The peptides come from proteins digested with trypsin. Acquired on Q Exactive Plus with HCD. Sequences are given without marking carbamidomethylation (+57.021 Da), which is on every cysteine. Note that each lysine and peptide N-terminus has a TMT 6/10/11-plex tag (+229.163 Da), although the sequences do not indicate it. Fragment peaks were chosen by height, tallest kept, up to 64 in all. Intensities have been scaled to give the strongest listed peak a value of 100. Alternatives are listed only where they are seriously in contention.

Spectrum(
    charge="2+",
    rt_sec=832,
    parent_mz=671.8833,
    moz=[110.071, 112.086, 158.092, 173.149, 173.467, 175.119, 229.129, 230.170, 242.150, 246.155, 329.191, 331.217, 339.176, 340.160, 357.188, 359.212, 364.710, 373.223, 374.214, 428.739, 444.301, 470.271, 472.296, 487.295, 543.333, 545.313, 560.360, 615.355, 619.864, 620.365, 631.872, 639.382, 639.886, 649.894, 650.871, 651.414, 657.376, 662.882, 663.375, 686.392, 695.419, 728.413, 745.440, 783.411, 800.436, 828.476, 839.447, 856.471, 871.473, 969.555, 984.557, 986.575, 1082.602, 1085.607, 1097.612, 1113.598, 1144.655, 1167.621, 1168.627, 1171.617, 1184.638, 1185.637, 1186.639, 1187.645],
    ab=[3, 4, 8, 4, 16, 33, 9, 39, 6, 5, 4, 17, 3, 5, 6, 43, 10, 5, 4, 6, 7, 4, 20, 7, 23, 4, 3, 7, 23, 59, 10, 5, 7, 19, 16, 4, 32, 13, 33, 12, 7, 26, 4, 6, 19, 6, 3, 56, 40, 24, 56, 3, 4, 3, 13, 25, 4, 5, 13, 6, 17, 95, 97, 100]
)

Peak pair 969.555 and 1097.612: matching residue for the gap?
gap=128.057; residue=glutamine (Q); residue mass=128.059

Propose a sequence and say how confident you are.
ELANAQLQAR
Chance of being right: 99%

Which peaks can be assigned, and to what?
imm R-NH3: 112.09
y1-NH3: 158.09
y1: 175.12
y2-NH3: 229.13
whole tag: 230.17
int(QL): 242.15
y2: 246.16
a1: 331.22
y3-NH3: 357.19
b1: 359.21
y3: 374.21
a2: 444.30
y4-NH3: 470.27
b2: 472.30
y4: 487.30
b3: 543.33
y5: 615.36
b4: 657.38
parent-H2O²⁺: 662.88
parent-NH3²⁺: 663.38
y6: 686.39
b5: 728.41
y7-NH3: 783.41
y7: 800.44
a6: 828.48
b6-NH3: 839.45
b6: 856.47
y8: 871.47
b7: 969.56
y9: 984.56
b8: 1097.61

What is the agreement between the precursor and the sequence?
Theory gives m/z 671.8857; the error is then -3.5 ppm.

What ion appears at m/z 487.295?
The ion y4 accounts for m/z 487.295: the last 4 residues (LQAR), charge 1+.

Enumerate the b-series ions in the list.
b1, b2, b3, b4, b5, b6, b7 and b8.

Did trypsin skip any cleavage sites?
None present.